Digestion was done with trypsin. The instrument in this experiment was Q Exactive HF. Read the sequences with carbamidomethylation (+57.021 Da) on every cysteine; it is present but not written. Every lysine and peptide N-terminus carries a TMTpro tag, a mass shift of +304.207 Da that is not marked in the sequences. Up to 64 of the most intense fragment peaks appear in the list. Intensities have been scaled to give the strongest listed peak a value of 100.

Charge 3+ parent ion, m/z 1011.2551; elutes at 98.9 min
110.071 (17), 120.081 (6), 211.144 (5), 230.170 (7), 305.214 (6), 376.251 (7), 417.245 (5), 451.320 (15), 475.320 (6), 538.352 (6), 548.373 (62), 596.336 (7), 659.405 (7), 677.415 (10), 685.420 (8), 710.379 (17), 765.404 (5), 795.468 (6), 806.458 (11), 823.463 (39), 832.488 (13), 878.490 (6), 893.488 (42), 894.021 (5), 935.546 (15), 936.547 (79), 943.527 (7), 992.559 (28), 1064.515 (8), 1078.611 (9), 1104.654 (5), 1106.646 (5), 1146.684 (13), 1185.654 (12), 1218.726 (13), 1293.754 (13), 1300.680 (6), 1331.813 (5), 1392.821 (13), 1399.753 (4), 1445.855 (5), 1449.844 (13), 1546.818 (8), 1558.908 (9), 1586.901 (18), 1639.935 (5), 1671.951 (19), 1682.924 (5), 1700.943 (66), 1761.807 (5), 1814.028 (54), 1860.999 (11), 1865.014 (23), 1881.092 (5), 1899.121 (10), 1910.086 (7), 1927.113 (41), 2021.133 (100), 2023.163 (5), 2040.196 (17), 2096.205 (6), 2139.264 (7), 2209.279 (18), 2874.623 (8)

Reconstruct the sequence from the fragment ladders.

Precursor neutral mass is 3030.743 Da (m/z 1011.2551, charge state 3+).

y ions: C-terminus first, starting mass water plus a proton (19.018):
y1 451.320: +432.302 = K(+304.21)
y2 548.373: +97.053 = P
y3 677.415: +129.042 = E
y4 806.458: +129.043 = E
y5 893.488: +87.030 = S
y6 992.559: +99.071 = V
y8 1218.726: +226.167 = perhaps L/I + L/I
y9 1331.813: +113.087 = L/I
y10 1445.855: +114.042 = N
y12 1639.935: +194.080 = tentatively G + H, order unknown
y? 2096.205: +456.270 = a gap that this step does not resolve
y? 2209.279: +113.074 = L/I
The last y ion falls 822.47 short of MH+, which corresponds to a gap that this step does not resolve

b ladder from the N-terminus, baseline proton = 1.007:
b2 596.336: +595.329 = tentatively Q + Y, after taking off the terminal +304.21, order unknown
b3 710.379: +114.043 = N
b4 823.463: +113.084 = L/I
b5 936.547: +113.084 = L/I
b7 1146.684: +210.137 = tentatively L/I + P, order unknown
b8 1293.754: +147.070 = F
b9 1392.821: +99.067 = V
b10 1449.844: +57.023 = G
b11 1586.901: +137.057 = H
b12 1700.943: +114.042 = N
b13 1814.028: +113.085 = L/I
b14 1927.113: +113.085 = L/I
b15 2040.196: +113.083 = L/I
b16 2139.264: +99.068 = V

These singly charged ions give only part of the sequence: [595.329]NLL[210.137]FVGHNLLLVSEEPK. I and L are not distinguished.

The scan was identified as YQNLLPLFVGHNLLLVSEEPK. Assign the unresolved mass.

The gap of 595.329 is [TMTpro]-YQ, calculated 595.329.
The gap of 210.137 is PL, calculated 210.137.
Total: 3030.740 Da calculated, 3030.743 Da from the precursor.

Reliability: 99%
Explained peaks: {"y1": 451.32, "y2": 548.37, "y3": 677.42, "y4": 806.46, "y5": 893.49, "y6": 992.56, "y8": 1218.73, "y9": 1331.81, "y10": 1445.86, "y12": 1639.94, "y16": 2096.21, "y17": 2209.28, "b2": 596.34, "b3": 710.38, "b4": 823.46, "b5": 936.55, "b7": 1146.68, "b8": 1293.75, "b9": 1392.82, "b10": 1449.84, "b11": 1586.90, "b12": 1700.94, "b13": 1814.03, "b14": 1927.11, "b15": 2040.20, "b16": 2139.26, "y3-H2O": 659.41, "b12-H2O": 1682.92, "b14-NH3": 1910.09, "b15-NH3": 2023.16, "b17-H2O++": 1104.65, "a4": 795.47, "a11": 1558.91, "a14": 1899.12, "int. LP": 211.14, "Imm-H": 110.07, "Imm-F": 120.08, "cleaved tag": 305.21}